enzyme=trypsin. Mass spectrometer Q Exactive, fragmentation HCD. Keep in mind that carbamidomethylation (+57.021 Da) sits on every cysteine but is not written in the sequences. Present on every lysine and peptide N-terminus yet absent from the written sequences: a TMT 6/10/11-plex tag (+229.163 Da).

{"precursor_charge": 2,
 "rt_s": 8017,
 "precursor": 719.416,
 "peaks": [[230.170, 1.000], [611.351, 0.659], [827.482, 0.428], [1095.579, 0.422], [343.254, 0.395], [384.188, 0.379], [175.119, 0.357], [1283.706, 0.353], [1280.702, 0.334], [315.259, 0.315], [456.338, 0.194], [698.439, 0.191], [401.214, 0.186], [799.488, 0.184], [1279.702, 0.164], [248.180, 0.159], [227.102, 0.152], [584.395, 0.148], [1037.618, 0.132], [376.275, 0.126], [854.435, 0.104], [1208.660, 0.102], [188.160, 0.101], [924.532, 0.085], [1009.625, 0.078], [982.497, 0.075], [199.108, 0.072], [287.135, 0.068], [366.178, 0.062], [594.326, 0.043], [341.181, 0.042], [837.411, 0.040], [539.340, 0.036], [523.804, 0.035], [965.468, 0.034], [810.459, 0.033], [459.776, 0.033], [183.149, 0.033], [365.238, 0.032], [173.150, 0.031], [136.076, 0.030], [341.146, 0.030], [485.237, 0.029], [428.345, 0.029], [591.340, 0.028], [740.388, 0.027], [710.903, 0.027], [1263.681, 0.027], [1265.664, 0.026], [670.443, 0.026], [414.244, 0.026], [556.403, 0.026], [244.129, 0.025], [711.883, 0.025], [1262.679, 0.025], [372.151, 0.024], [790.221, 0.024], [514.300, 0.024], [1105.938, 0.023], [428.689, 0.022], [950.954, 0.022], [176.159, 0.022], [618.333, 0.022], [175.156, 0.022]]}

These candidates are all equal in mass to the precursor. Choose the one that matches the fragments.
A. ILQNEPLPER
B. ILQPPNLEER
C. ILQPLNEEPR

The answer is A. Count the b and y ions that match: 15 for A, 7 for B and 9 for C.

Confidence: confident
Marked peaks: y1 at 175.119, internal EP-CO at 199.108, internal EP at 227.102, cleaved tag at 230.170, y2-NH3 at 287.135, a1 at 315.259, internal NEP at 341.146, b1 at 343.254, internal QNE at 372.151, y3-NH3 at 384.188, y3 at 401.214, a2 at 428.345, b2 at 456.338, internal LQNE at 485.237, y4 at 514.300, a3 at 556.403, b3 at 584.395, y5-NH3 at 594.326, y5 at 611.351, a4 at 670.443, b4 at 698.439, p-NH3^2 at 710.903, y6 at 740.388, a5 at 799.488, b5-NH3 at 810.459, b5 at 827.482, y7-NH3 at 837.411, y7 at 854.435, b6 at 924.532, y8-NH3 at 965.468, y8 at 982.497, a7 at 1009.625, b7 at 1037.618, y9 at 1095.579